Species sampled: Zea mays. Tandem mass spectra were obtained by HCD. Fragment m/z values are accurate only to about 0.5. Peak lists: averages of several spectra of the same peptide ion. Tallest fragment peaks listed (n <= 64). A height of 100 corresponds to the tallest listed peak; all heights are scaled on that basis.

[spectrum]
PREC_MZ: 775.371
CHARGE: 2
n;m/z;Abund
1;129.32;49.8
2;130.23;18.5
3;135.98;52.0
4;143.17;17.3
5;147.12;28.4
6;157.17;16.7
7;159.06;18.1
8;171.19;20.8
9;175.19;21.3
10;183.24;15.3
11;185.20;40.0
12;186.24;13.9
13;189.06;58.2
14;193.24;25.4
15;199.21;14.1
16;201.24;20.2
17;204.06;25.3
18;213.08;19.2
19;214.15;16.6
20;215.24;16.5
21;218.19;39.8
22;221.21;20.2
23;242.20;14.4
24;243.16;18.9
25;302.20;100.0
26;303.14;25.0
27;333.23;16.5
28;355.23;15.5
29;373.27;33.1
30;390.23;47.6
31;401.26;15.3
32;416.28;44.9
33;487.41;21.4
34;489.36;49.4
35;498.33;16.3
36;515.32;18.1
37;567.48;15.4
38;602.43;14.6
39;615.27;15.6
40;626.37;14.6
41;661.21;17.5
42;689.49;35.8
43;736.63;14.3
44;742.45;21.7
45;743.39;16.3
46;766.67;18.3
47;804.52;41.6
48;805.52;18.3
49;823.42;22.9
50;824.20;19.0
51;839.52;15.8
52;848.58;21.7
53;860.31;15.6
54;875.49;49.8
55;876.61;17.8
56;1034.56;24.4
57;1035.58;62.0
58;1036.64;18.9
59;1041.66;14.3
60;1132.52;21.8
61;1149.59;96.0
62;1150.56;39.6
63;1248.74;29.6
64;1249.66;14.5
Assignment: MGLVNC[Carbamidomethyl]ADSIVGDAK
Certainty: 99%
Could also be: none
Mods: carbamidomethylation on C6
Backbone bonds with an ion: 13 of 14
Order taken from the database: M1-G2
Assignments:
y1	147.12
b2-H2O	171.19
b2	189.06
y2	218.19
b3	302.20
y3	333.23
a4 or y4-NH3	373.27
y4	390.23
b4	401.26
a5	487.41
y5	489.36
b5-NH3	498.33
b5	515.32
y6	602.43
y7	689.49
precursor-H2O++	766.67
y8	804.52
y8 iso1	805.52
y9	875.49
y9 iso1	876.61
y10	1035.58
y10 iso1	1036.64
y11-NH3	1132.52
y11	1149.59
y11 iso1	1150.56
y12	1248.74
y12 iso1	1249.66